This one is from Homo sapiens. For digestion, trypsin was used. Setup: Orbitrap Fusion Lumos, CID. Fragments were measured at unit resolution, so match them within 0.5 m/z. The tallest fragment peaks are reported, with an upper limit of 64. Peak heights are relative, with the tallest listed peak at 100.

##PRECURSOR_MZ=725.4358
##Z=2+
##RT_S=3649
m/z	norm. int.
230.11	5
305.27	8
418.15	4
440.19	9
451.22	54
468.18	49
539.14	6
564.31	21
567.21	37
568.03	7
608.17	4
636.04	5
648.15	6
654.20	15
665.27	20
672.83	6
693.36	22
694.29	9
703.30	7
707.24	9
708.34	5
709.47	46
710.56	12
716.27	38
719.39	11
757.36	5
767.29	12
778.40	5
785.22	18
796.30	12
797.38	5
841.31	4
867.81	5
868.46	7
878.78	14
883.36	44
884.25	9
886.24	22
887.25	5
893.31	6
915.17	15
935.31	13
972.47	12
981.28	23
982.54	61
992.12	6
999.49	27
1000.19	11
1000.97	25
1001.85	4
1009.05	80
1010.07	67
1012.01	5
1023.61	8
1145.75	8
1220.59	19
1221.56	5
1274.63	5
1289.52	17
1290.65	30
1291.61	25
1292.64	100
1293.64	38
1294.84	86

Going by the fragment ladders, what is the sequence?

Neutral precursor mass: 1448.857 Da, from m/z 725.4358 at charge 2+.

y ions, from the C-terminus, starting at water plus a proton (19.018):
y1 451.22: +432.20 = K(+304.21)
y2 564.31: +113.09 = L/I
y3 665.27: +100.96 = T
y4 796.30: +131.03 = M
y5 883.36: +87.06 = S
y6 982.54: +99.18 = V
From the final y ion to the full peptide (MH+): 467.32 = Y with the terminal +304.21

The b series is read from the N-terminus and starts from a proton (1.007):
b1 468.18: +467.17 = Y with the terminal +304.21
b2 567.21: +99.03 = V
b3 654.20: +86.99 = S
b4 785.22: +131.02 = M
b5 886.24: +101.02 = T
b6 999.49: +113.25 = L/I
Mass difference, last b ion to MH+ minus H2O: 432.36 = K(+304.21)

Answer: the peptide is [+304.2071]-YVSMTIK[+304.2071], with calculated mass 1448.856 Da. The mass differences alone cannot distinguish L from I.

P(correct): 0.99
Assigned peaks: 451.22 -> y_1+, 564.31 -> y_2+, 665.27 -> y_3+, 796.30 -> y_4+, 883.36 -> y_5+, 982.54 -> y_6+, 468.18 -> b_1+, 567.21 -> b_2+, 654.20 -> b_3+, 785.22 -> b_4+, 886.24 -> b_5+, 999.49 -> b_6+, 778.40 -> y_4-H2O+, 767.29 -> b_4-H2O+, 868.46 -> b_5-H2O+, 981.28 -> b_6-H2O+, 440.19 -> a_1+, 539.14 -> a_2+, 757.36 -> a_4+, 716.27 -> p-H2O++, 568.03 -> b_2+ isotope, 797.38 -> y_4+ isotope, 884.25 -> y_5+ isotope, 887.25 -> b_5+ isotope